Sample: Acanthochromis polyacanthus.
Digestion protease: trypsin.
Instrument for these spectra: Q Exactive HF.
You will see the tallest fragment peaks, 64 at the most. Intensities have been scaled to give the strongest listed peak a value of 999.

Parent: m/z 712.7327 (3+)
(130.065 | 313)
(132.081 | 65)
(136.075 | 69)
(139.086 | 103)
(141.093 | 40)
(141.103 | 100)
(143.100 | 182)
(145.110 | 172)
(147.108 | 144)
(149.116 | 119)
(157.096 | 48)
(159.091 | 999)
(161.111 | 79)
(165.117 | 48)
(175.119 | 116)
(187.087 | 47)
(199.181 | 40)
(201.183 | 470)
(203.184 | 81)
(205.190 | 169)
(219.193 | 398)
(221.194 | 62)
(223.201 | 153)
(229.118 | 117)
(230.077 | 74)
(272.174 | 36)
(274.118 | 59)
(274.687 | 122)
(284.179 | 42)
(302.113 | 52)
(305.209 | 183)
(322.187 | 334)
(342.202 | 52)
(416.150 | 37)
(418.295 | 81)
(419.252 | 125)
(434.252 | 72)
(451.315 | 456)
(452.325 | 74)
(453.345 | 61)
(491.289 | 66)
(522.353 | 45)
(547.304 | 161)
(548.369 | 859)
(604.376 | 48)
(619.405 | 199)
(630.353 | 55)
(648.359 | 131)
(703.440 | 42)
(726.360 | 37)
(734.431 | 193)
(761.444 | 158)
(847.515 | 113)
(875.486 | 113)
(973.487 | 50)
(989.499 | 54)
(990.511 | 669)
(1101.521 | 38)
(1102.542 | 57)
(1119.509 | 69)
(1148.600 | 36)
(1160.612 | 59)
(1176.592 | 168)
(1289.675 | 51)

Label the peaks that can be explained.
- Imm-W, 159.091
- internal LD, 229.118
- internal ND, 230.077
- internal DW-CO, 274.118
- y2^2+, 274.687
- internal DW, 302.113
- tag ion, 305.209
- internal LLD, 342.202
- b1, 419.252
- y1, 451.315
- y2, 548.369
- y3, 619.405
- b3-H2O, 630.353
- b3, 648.359
- y4, 734.431
- b4, 761.444
- y5, 847.515
- b5, 875.486
- b6-NH3, 973.487
- b6, 990.511
- a7, 1148.600
- b7, 1176.592
- b8, 1289.675

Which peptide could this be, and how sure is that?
{"(+304.21)-NQTLNDWLLDAPK(+304.21)": 0.99}